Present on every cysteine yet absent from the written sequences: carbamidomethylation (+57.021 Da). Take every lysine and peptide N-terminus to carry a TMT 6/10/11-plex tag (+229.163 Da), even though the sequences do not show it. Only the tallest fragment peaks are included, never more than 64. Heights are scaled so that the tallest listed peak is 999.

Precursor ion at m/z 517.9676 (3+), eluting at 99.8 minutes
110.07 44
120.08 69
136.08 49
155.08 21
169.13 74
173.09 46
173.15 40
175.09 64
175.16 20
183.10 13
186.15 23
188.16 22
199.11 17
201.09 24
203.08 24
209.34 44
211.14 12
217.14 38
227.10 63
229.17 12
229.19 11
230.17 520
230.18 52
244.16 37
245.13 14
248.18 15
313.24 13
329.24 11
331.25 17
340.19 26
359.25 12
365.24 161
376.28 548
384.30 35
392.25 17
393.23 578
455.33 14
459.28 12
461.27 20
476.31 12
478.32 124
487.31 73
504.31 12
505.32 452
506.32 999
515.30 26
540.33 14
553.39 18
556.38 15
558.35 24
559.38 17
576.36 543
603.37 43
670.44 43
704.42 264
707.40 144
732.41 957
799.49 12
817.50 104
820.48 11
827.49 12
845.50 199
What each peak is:
imm Y: 136.08
internal-AE-CO: 173.09
internal-MA-CO: 175.09
internal-PE-CO: 199.11
internal-AE: 201.09
internal-MA: 203.08
internal-LP: 211.14
internal-LM-CO: 217.14
internal-PE: 227.10
intact tag: 230.17
y_2-H2O 2+: 244.16
internal-LM: 245.13
internal-LPE: 340.19
y_1-NH3: 359.25
a_1: 365.24
y_1: 376.28
b_1: 393.23
a_2: 478.32
y_2-H2O: 487.31
y_2: 505.32
b_2: 506.32
y_3-H2O: 558.35
y_3: 576.36
b_3: 603.37
a_4: 704.42
y_4: 707.40
b_4: 732.41
a_5: 817.50
y_5: 820.48
b_5-H2O: 827.49
b_5: 845.50
Leading candidate: YLPELMAEK
Confidence in the match: 99%
Not ruled out: none close
Monoisotopic mass: 1550.8784 Da | Mass error: +1.7 ppm | Explained intensity: 89% | Cleavages seen: 8 of 8 | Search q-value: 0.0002 | Order not fixed by the main ion series: none

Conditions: Taxonomy: Homo sapiens. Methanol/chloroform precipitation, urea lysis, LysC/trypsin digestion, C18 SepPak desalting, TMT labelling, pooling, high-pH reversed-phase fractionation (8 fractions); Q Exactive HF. Experimental condition: run type: fraction series; material: cells; fraction: 5. The digesting enzyme was trypsin. The fragmentation method was HCD, and the measurements were made on Q Exactive HF.